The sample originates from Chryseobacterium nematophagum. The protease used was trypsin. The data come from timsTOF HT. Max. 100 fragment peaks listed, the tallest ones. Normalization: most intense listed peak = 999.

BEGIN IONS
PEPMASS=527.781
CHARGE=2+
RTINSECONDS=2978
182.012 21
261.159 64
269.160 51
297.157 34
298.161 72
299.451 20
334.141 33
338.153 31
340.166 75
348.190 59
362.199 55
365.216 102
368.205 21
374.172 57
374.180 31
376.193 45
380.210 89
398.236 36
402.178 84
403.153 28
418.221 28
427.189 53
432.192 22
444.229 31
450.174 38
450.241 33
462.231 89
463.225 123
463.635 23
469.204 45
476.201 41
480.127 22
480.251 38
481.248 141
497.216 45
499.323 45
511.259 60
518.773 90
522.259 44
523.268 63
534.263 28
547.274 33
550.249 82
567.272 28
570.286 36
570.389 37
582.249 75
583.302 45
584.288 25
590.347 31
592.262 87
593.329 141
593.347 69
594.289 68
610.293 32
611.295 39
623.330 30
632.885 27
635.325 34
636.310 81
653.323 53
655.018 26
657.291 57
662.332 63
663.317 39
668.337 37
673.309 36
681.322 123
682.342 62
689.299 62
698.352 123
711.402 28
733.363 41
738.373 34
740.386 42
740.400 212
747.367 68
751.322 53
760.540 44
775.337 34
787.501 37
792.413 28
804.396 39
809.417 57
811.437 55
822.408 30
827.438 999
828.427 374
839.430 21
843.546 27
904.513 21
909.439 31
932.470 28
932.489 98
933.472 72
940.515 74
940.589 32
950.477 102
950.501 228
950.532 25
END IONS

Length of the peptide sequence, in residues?
A total of 9 residues.

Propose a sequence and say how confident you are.
* NISFLDFAK (near certain, 99%)

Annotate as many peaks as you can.
b3-18 297.157, int(DFA) 334.141, y3-17 348.190, y3 365.216, b4-18 444.229, b4 462.231, y4-17 463.225, y4 480.251, prec-18^2 518.773, y5 593.329, b6-17 673.309, y6 740.400, y7-18 809.417, y7 827.438, y8 940.515

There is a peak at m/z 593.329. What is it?
The signal at m/z 593.329 is annotated y5: the last 5 residues (LDFAK), charge 1+.